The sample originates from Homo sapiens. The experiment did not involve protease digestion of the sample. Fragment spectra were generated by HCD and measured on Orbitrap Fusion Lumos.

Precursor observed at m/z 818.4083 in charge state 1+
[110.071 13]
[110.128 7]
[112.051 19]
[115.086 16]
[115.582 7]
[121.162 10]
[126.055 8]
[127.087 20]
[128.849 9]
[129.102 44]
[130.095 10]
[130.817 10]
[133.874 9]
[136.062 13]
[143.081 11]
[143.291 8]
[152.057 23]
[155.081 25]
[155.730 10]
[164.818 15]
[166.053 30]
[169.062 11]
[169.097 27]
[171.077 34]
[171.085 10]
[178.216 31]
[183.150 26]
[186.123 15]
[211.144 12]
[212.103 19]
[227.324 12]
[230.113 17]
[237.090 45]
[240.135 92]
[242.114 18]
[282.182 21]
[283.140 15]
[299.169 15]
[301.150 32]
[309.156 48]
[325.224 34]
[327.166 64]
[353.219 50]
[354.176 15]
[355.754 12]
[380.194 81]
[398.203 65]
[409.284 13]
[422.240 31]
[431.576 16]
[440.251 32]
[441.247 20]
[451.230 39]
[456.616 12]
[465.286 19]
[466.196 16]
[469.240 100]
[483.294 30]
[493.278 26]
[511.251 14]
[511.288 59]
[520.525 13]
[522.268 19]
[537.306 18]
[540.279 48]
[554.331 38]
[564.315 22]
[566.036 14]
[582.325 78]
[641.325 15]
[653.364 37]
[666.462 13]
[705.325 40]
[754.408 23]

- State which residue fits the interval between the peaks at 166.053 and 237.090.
  Subtraction gives 71.037, which matches the residue mass of alanine (A) (71.037).

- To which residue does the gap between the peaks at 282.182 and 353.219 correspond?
  Between the peaks lies a gap of 71.037, matching alanine (A), for which the residue mass is 71.037.

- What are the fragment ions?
  166.05 → y1
183.15 → a2
211.14 → b2
212.10 → int(AAS-H2O)
230.11 → int(AAS)
237.09 → y2
240.14 → int(PAA)
282.18 → b3
301.15 → int(AASA)
325.22 → a4
327.17 → int(PAAS)
353.22 → b4
398.20 → int(PAASA)
422.24 → b5-H2O
440.25 → b5
466.20 → y5
469.24 → int(PAASAA)
483.29 → a6
493.28 → b6-H2O
511.29 → b6
554.33 → a7
564.32 → b7-H2O
582.33 → b7
641.33 → y8-CH4SO
653.36 → b8
705.33 → y8
754.41 → p-CH4SO

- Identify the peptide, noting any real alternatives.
  IPAASAAAM[Oxidation]
Confidence in the match: 0.99
Other candidates: none

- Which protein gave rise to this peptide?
  Serine/arginine repetitive matrix protein 2 (SRRM2, Q9UQ35), residues 2232 to 2240.